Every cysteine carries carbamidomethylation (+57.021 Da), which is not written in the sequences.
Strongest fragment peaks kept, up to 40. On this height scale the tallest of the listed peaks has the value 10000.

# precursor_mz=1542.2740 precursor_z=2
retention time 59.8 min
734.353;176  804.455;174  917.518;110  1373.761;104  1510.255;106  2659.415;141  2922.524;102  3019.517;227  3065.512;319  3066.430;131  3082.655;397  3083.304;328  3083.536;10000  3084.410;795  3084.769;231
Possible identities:
1. M[Oxidation]NYPVIEYQTNGANVAAAATAIGGDLLTTK: toss-up, 60%
2. anything else: toss-up, 40%
Neutral mass: 3082.533 Da
Labelled peaks: 3083.536 (parent) | 734.353 (b(6)) | 804.455 (y(8)) | 2659.415 (y(27)) | 917.518 (y(9)) | 1373.761 (y(15))

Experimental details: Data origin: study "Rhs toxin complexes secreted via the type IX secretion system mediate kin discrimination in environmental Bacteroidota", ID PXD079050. The origin of the sample is Chryseobacterium nematophagum. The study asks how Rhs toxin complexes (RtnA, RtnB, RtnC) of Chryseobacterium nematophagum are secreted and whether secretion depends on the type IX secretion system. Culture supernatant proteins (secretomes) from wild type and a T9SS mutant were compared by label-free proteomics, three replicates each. Experimental condition: material: culture supernatant (secreted proteins); time: overnight culture; extract: TCA precipitation. The peptides come from proteins digested with trypsin. Instrument | timsTOF HT.